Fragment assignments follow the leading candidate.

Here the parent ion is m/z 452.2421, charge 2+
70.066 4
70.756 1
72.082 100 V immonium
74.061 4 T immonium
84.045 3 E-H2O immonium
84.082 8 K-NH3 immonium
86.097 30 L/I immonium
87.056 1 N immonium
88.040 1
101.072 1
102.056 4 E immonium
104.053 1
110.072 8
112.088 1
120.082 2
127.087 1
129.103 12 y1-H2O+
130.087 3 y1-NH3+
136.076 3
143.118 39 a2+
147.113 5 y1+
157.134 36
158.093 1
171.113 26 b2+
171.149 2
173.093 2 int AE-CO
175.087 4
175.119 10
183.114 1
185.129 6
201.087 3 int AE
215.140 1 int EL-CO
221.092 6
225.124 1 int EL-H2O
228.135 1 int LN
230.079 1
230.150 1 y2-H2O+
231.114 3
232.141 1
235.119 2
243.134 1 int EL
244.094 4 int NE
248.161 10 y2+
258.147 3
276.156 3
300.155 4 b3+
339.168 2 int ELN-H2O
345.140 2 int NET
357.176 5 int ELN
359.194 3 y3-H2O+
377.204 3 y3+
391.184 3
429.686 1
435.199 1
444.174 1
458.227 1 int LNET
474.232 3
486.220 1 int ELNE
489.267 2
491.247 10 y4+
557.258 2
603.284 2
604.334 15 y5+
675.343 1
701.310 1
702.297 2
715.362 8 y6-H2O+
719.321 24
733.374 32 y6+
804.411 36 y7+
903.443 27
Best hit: VAELNETK
Probability: 0.99
Molecular formula: C38H66N10O15
Theoretical neutral mass: 902.4709 Da
Precursor mass error: -1.4 ppm
Cleavages seen: 7 of 7
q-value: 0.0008
Protein: Glycosyltransferase (HWQ14_12990, A0A7H8UGD7)
Protein positions: 141-148
Species: Enterobacter cloacae
Observed mass: 902.470 Da
Residues whose order the peaks leave open: none

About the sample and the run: Derived from Enterobacter cloacae. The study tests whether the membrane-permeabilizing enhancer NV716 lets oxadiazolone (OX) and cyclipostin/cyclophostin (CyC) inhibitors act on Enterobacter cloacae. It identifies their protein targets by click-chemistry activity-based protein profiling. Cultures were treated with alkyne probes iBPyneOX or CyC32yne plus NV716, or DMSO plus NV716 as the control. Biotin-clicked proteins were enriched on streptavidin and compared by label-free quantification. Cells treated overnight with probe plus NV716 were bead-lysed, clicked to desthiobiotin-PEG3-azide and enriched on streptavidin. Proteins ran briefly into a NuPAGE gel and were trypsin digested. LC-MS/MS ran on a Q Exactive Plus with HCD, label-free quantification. Conditions of this sample: strain: ATCC 23355; material: cell lysate; extract: streptavidin enrichment of click-labelled proteins. Cleaved with trypsin. Recorded on Q Exactive Plus. The software merged each recognised isotope cluster into one peak at charge 1.